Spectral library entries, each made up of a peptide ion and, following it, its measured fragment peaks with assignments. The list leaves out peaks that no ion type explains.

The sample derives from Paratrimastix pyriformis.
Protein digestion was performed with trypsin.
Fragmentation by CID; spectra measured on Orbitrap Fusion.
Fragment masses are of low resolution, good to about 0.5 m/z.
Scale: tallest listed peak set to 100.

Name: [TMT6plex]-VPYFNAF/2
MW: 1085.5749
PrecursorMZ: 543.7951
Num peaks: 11
166.10 11 y1
237.21 9 y2
329.34 18 b1
351.20 5 y3
481.19 17 y4-NH3
534.65 100 precursor-H2O(2+)
589.33 30 b3
736.35 16 b4
758.28 12 y6
850.41 27 b5
921.66 25 b6
Estimated probability: 0.99

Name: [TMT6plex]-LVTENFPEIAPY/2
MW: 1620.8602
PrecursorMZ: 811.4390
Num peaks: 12
279.15 48 y2
350.16 14 y3
672.42 26 b4
689.36 9 y6
786.44 2 b5
836.41 1 y7
933.60 17 b6
1159.70 5 b8
1272.86 26 b9
1273.73 4 b9 13C
1343.91 100 b10
1344.88 8 b10 13C
Estimated probability: 0.99

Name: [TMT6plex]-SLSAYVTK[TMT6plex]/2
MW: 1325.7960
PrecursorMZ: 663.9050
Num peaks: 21
289.32 11 a1
317.28 42 b1
376.29 44 y1
402.38 15 a2
430.36 42 b2
477.33 86 y2
489.31 6 a3
499.28 7 b3-H2O
517.37 56 b3
560.35 11 a4
570.41 14 b4-H2O
576.38 71 y3
654.89 100 precursor-H2O(2+)
739.48 89 y4
751.44 91 b5
810.48 51 y5
850.48 76 b6
897.54 81 y6
898.60 8 y6 13C
951.57 34 b7
1010.71 47 y7
Estimated probability: 0.99

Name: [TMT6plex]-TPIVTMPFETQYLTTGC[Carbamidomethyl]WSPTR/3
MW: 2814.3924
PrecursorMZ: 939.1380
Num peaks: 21
373.17 47 y3
460.28 53 y4
461.34 19 y4 13C
640.42 15 b4
646.29 23 y5
723.44 14 b5-H2O
741.32 16 b5
806.28 31 y6
819.77 97 b12(2+)
854.46 12 b6-H2O
863.47 88 y7
872.44 100 b6
873.47 55 b6 13C
876.41 26 b13(2+)
926.37 27 b14(2+)
964.39 33 y8
965.38 15 y8 13C
1065.45 53 y9
1066.61 42 y9 13C
1098.63 22 b8-H2O
1222.53 50 b19(2+)
Estimated probability: 0.99